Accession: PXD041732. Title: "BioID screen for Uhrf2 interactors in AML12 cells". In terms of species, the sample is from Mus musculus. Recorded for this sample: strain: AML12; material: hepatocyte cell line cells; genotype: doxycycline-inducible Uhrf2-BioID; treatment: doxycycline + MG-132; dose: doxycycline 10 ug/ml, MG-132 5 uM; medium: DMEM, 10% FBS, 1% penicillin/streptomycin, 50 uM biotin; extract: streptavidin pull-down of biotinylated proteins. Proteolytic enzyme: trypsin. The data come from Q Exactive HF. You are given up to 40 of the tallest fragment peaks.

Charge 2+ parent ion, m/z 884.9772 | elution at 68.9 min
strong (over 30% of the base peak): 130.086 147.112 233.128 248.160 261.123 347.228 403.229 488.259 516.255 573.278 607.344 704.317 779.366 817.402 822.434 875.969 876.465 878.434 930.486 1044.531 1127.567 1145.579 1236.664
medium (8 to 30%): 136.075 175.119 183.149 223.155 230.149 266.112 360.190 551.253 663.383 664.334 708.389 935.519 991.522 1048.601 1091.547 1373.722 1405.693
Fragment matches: 147.112 -> y(1) +K, 248.160 -> y(2) +T, 347.228 -> y(3) +V, 607.344 -> y(5) +PY, 708.389 -> y(6) +T, 822.434 -> y(7) +N, 935.519 -> y(8) +I, 1048.601 -> y(9) +L, 1236.664 -> y(11) +GM, 1373.722 -> y(12) +H, 130.086 -> y(1)-NH3, 230.149 -> y(2)-H2O, 266.112 -> b(3)-NH3, 516.255 -> b(5)-NH3, 573.278 -> b(6)-NH3, 704.317 -> b(7)-NH3, 817.402 -> b(8)-NH3, 930.486 -> b(9)-NH3, 1044.531 -> b(10)-NH3, 1145.579 -> b(11)-NH3, 1405.693 -> b(13)-NH3, 875.969 -> precursor-H2O 2+, 876.465 -> precursor-NH3 2+, 233.128 -> internal-PY-CO, 261.123 -> internal-PY, 360.190 -> internal-PYV, 136.075 -> imm. Y
Best candidate: QGPLHGMLINTPYVTK, probability 0.99
Modified residues: none | Elemental formula: C80H129N21O22S | Precursor error: +3.2 ppm | Cleavages seen: 10 of 15 | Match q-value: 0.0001 | Protein: Acetyl-CoA carboxylase 1 (Acaca, Q5SWU9) | Residues: 1564-1579 | Measured neutral mass: 1767.940 Da | Order taken from the database: Q1-L4, G6-M7, P12-Y13